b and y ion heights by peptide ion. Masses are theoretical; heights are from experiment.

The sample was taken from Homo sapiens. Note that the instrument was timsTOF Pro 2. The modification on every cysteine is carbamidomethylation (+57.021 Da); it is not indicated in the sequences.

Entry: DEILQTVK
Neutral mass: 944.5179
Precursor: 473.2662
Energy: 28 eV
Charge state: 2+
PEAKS
245.077 -> 31.9 (b2)
246.181 -> 22.1 (y2)
347.229 -> 23.3 (y3)
358.161 -> 52.8 (b3)
475.287 -> 48.5 (y4)
588.372 -> 100.0 (y5)
701.456 -> 46.0 (y6)

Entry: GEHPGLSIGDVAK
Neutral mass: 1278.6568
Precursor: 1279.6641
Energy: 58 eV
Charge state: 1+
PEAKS
478.204 -> 64.3 (b5)
489.267 -> 51.4 (y5)
591.289 -> 67.1 (b6)
602.351 -> 61.4 (y6)
678.321 -> 70.0 (b7)
689.383 -> 42.8 (y7)
791.405 -> 15.7 (b8)
802.467 -> 18.6 (y8)
848.426 -> 34.3 (b9)
859.488 -> 34.3 (y9)
956.541 -> 100.0 (y10)
963.453 -> 67.1 (b10)
1062.521 -> 15.7 (b11)
1093.600 -> 52.9 (y11)
1133.559 -> 51.4 (b12)

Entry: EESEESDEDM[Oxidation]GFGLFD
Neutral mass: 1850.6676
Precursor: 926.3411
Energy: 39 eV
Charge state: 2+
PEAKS
259.092 -> 65.6 (b2)
281.113 -> 100.0 (y2)
451.219 -> 62.3 (y4)
475.167 -> 36.1 (b4)
598.287 -> 41.0 (y5)
604.210 -> 70.5 (b5)
655.309 -> 36.1 (y6)
691.242 -> 80.3 (b6)
802.344 -> 16.4 (y7)
917.371 -> 21.3 (y8)
935.311 -> 44.3 (b8)
1046.414 -> 90.2 (y9)
1197.374 -> 39.4 (b10)